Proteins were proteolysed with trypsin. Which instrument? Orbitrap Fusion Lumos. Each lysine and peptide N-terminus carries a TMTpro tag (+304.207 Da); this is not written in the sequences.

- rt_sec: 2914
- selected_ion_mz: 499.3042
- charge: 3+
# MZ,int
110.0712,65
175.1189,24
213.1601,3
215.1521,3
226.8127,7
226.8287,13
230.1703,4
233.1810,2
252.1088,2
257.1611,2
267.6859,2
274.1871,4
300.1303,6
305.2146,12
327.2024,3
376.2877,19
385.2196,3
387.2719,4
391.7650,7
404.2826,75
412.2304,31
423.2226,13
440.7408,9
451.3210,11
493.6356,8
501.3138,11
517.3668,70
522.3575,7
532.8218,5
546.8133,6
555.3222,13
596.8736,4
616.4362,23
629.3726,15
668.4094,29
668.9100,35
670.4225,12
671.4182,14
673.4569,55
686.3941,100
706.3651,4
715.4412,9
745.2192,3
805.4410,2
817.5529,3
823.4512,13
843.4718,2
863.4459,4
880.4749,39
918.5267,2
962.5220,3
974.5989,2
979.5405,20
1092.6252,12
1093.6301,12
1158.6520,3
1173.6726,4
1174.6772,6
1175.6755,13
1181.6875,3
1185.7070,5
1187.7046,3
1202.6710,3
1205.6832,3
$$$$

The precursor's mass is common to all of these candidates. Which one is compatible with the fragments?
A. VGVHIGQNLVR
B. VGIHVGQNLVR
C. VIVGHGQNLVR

The answer is C, VIVGHGQNLVR.

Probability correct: 0.99
Labelled peaks: 110.0712 = immonium H; 175.1189 = y1; 213.1601 = int(IV); 252.1088 = int(GHG); 257.1611 = y2-NH3; 274.1871 = y2; 300.1303 = int(GQN); 305.2146 = cleaved tag; 327.2024 = int(NLV); 376.2877 = a1; 387.2719 = y3; 404.2826 = b1; 412.2304 = y7++; 440.7408 = y8++; 501.3138 = y4; 517.3668 = b2; 546.8133 = y10++; 555.3222 = b8++; 616.4362 = b3; 629.3726 = y5; 673.4569 = b4; 686.3941 = y6; 823.4512 = y7; 863.4459 = y8-NH3; 880.4749 = y8; 962.5220 = y9-NH3; 979.5405 = y9; 1092.6252 = y10; 1093.6301 = y10 iso1